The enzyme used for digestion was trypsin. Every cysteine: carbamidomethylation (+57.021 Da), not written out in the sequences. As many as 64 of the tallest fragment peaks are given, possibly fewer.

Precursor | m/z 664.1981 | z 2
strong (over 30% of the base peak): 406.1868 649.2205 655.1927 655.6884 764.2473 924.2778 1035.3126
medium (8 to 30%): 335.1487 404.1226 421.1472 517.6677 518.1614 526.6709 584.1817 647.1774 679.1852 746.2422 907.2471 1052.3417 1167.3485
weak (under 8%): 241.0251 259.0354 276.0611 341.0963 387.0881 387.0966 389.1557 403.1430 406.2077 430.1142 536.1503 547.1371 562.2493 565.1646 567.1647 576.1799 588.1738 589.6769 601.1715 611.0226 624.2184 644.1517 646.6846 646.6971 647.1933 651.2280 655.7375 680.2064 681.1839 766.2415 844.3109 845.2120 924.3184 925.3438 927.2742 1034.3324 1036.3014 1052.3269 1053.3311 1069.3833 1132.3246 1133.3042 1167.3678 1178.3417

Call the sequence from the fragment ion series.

Since the precursor at m/z 664.1981 has charge 2+, its neutral mass is 1326.382 Da.

Series: y; read from: C-terminus; start: water plus a proton (19.018):
y2 335.1487: +316.1309 = tentatively C(+57.02) + R, order unknown
y3 406.1868: +71.0381 = A
y4 649.2205: +243.0337 = Y(+79.97)
y5 764.2473: +115.0268 = D
y6 924.2778: +160.0305 = C(+57.02)
y7 1052.3269: +128.0491 = Q
y8 1167.3678: +115.0409 = D
Final y -> MH+: 160.02 = C(+57.02)

With a proton (1.007) as the starting point, the b ladder from the N-terminus reads:
b2 276.0611: +275.0538 = tentatively C(+57.02) + D, order unknown
b3 404.1226: +128.0615 = Q
b5 679.1852: +275.0626 = tentatively C(+57.02) + D, order unknown

Result: CDQCDY(ph)A{316.1309}, incomplete where a mass is shown.

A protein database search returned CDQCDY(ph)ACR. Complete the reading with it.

C(cam)R weighs 316.132, for the gap of 316.1309.
Peptide mass: 1326.383 Da (calculated).

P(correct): 0.99
Fragment assignments:
* 276.0611 = b2
* 335.1487 = y2
* 387.0966 = b3-NH3
* 389.1557 = y3-NH3
* 404.1226 = b3
* 406.1868 = y3
* 517.6677 = y7-H2O++
* 518.1614 = y7-NH3++
* 526.6709 = y7++
* 547.1371 = b4-NH3
* 584.1817 = y8++
* 649.2205 = y4
* 655.1927 = precursor-H2O++
* 655.6884 = precursor-NH3++
* 679.1852 = b5
* 746.2422 = y5-H2O
* 764.2473 = y5
* 907.2471 = y6-NH3
* 924.2778 = y6
* 1034.3324 = y7-H2O
* 1035.3126 = y7-NH3
* 1052.3269 = y7
* 1053.3311 = y7 iso1
* 1167.3678 = y8